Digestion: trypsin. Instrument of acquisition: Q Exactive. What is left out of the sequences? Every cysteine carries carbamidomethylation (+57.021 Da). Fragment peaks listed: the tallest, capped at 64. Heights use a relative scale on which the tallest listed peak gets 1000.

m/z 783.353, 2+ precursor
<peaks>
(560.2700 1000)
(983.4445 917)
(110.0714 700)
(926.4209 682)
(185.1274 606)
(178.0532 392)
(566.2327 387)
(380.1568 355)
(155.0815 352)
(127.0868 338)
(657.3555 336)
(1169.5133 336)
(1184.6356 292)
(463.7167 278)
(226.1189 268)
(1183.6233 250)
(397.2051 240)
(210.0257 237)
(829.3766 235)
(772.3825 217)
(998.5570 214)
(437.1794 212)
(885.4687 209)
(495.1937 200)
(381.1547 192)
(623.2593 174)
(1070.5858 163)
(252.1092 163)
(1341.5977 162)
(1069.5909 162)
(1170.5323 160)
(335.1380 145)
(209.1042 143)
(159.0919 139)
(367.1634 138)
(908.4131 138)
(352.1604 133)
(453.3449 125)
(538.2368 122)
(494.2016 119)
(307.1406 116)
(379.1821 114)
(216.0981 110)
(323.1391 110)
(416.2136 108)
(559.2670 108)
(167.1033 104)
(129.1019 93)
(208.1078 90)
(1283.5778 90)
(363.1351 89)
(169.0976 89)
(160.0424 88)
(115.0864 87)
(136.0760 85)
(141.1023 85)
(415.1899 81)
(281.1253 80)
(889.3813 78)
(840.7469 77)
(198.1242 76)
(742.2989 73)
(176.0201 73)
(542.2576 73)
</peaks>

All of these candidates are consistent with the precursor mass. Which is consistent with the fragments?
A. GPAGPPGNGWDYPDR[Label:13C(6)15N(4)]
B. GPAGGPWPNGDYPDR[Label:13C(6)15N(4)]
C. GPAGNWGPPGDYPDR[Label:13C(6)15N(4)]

Answer: C

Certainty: very high, 99%
Peak annotations: [(560.2700, "y4"), (983.4445, "y9"), (926.4209, "y8"), (185.1274, "y1"), (566.2327, "b6-NH3"), (380.1568, "b5-NH3"), (155.0815, "b2"), (127.0868, "a2"), (1169.5133, "b12"), (463.7167, "y8^2+"), (226.1189, "b3"), (397.2051, "y3"), (829.3766, "y7"), (623.2593, "b7-NH3"), (159.0919, "imm W"), (367.1634, "PPGD internal"), (908.4131, "y8-H2O"), (208.1078, "b3-H2O"), (1283.5778, "y11"), (169.0976, "PA internal"), (136.0760, "imm Y"), (141.1023, "PA-CO internal"), (415.1899, "y7^2+"), (198.1242, "a3"), (542.2576, "y4-H2O")]